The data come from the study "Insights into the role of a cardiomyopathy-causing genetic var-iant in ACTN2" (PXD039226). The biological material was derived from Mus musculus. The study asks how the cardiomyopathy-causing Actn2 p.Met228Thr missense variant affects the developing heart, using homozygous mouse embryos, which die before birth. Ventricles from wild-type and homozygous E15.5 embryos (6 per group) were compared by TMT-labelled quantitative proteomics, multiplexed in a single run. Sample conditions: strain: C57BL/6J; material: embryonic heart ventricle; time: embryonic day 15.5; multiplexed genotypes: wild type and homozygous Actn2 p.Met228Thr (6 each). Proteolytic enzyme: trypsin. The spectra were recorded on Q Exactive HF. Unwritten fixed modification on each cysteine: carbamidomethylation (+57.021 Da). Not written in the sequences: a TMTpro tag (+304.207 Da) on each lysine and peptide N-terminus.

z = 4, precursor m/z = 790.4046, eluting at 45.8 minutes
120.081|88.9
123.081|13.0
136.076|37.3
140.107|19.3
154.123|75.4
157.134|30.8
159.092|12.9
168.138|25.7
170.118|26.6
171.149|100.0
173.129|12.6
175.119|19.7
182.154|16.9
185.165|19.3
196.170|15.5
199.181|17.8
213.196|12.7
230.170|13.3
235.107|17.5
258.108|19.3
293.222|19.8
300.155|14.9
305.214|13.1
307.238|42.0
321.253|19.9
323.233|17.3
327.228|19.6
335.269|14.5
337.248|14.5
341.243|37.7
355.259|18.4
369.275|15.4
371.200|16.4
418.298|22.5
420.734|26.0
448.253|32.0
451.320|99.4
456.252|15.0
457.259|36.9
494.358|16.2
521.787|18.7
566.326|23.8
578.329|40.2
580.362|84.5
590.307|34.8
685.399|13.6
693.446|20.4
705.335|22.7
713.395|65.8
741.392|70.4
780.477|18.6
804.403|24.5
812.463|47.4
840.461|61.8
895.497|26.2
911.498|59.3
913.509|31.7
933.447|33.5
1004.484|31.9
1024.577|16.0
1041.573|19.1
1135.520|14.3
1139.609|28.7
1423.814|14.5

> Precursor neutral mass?
Multiplying (m/z − 1.00728) by 4 gives a neutral mass of 3157.589 Da.

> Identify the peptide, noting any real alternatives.
LCYVALDFEQEMATAASSSSLEK
ID confidence: 0.99

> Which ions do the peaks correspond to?
120.081 imm. F, 136.076 imm. Y, 300.155 int. ALD, 305.214 intact tag, 418.298 b1, 451.320 y1, 578.329 b2, 580.362 y2, 693.446 y3, 713.395 a3, 741.392 b3, 780.477 y4, 812.463 a4, 840.461 b4, 911.498 b5, 1024.577 b6, 1041.573 y7, 1139.609 b7

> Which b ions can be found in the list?
b1, b2, b3, b4, b5, b6 and b7.